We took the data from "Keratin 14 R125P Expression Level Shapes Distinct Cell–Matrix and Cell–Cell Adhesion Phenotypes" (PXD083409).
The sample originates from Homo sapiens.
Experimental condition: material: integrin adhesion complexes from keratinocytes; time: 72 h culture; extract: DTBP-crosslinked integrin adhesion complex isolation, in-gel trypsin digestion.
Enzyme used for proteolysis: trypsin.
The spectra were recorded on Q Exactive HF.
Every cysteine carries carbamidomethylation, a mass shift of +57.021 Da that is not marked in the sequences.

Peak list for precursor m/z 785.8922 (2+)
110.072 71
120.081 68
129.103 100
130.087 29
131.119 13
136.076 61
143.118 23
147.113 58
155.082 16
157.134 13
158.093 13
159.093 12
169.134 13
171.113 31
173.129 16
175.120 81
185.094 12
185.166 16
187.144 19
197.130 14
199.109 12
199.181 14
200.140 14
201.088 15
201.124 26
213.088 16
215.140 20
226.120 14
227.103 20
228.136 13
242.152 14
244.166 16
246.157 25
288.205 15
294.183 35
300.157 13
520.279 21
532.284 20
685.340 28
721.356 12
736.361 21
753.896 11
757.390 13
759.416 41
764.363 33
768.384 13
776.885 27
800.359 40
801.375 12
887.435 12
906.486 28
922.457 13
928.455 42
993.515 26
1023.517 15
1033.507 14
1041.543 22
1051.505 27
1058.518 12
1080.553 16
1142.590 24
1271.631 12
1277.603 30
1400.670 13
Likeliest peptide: VAEETIKDYFEAR 99%
PTMs: none | Theoretical neutral mass: 1569.7675 Da | Precursor error: +1.5 ppm | Matched intensity: 36% | Backbone bonds with an ion: 10 of 12 | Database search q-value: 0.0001 | Source protein: M-phase phosphoprotein 8 (MPHOSPH8, Q99549) | Location: 729-741 | Taxon: Homo sapiens | Measured neutral mass: 1569.770 Da
Interpreted peaks:
120.08 → imm F
136.08 → imm Y
143.12 → a(2)
158.09 → y(1)-NH3
171.11 → b(2)
175.12 → y(1)
246.16 → y(2)
300.16 → b(3)
520.28 → IKDY internal
685.34 → y(5)
736.36 → y(12)²⁺
776.89 → precursor-H2O²⁺
800.36 → y(6)
928.46 → y(7)
1041.54 → y(8)
1142.59 → y(9)
1271.63 → y(10)
1400.67 → y(11)